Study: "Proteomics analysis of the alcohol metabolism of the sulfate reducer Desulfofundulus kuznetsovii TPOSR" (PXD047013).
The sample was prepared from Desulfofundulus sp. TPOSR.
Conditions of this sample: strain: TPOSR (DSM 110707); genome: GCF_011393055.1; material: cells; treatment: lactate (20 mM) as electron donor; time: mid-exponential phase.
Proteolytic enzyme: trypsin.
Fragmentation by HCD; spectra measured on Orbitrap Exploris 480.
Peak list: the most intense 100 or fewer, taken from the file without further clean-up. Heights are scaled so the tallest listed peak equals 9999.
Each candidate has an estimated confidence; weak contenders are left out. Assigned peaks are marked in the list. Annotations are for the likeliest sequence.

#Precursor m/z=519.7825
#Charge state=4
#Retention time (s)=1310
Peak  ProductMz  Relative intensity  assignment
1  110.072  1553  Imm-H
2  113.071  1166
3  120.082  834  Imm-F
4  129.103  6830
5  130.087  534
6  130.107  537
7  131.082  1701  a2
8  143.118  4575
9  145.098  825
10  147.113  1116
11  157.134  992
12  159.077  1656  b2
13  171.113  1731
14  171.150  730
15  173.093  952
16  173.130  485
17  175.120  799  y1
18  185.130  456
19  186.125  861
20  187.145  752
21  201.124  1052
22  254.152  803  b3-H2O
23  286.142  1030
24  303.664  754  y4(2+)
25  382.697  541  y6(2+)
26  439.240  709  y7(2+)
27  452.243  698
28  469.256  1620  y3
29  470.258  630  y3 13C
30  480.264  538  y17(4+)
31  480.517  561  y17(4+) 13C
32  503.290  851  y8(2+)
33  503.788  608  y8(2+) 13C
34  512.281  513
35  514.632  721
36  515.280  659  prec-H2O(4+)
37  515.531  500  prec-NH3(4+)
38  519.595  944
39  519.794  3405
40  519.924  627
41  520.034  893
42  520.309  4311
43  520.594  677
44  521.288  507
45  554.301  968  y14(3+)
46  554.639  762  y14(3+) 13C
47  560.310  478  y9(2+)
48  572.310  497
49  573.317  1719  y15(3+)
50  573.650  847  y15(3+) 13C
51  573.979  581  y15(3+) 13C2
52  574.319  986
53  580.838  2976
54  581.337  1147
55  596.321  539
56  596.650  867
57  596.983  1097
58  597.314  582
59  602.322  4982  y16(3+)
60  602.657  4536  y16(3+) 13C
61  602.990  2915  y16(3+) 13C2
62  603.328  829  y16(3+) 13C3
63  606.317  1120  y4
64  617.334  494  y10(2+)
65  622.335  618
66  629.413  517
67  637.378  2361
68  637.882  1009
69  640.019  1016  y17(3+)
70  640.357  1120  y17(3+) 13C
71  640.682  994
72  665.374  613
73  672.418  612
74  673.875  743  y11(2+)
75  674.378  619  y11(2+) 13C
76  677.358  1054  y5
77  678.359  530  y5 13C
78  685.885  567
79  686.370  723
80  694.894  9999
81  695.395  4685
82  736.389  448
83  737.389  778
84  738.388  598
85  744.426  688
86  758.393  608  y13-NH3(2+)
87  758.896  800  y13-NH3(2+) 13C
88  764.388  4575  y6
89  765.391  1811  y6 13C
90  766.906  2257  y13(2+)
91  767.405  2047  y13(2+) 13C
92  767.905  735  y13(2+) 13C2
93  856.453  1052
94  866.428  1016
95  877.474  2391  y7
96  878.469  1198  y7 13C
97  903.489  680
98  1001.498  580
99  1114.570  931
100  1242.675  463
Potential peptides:
- GTISGKGELNNKISAHFFR - 99%
Modified residues: none
Formula: C92H146N28O27
Monoisotopic mass: 2075.0912 Da
Precursor mass error: +4.7 ppm
Bond coverage: 15 of 18
Neutral mass: 2075.101 Da